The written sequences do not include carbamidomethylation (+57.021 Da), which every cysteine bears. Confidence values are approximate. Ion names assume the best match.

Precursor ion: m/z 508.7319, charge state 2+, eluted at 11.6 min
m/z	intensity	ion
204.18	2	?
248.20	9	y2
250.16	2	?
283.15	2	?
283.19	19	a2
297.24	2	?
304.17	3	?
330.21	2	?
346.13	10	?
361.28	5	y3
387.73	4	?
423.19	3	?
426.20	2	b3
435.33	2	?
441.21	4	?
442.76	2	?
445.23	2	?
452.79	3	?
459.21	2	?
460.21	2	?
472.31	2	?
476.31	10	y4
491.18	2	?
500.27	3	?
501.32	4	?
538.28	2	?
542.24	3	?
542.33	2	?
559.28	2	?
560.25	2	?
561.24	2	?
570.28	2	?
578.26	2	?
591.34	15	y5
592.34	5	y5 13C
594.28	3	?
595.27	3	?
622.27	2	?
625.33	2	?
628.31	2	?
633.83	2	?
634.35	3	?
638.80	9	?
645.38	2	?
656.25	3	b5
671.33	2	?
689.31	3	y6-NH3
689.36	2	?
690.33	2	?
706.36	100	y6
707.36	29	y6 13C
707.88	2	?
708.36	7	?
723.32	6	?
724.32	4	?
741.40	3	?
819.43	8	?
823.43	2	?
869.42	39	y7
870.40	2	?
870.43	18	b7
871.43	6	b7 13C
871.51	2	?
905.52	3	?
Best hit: FYDDDITK
Chance of being right: 99%
Could also be: none found
Molecular formula: C46H65N9O17 | Monoisotopic mass: 1015.4498 Da | Share of listed intensity explained: 64% | Bond coverage: 7 of 7 | Taxon: Saccharomyces cerevisiae | Precursor neutral mass: 1015.449 Da | Cleavage: one end was not made by the enzyme

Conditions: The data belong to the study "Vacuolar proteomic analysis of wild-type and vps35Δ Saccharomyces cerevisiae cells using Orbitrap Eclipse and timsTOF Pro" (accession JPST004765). Species: Saccharomyces cerevisiae. Sample conditions: strain: BY4741; material: isolated vacuoles; genotype: vps35 deletion; time: stationary phase. Digested with trypsin. The fragment scans are low resolution (about ±0.5 m/z).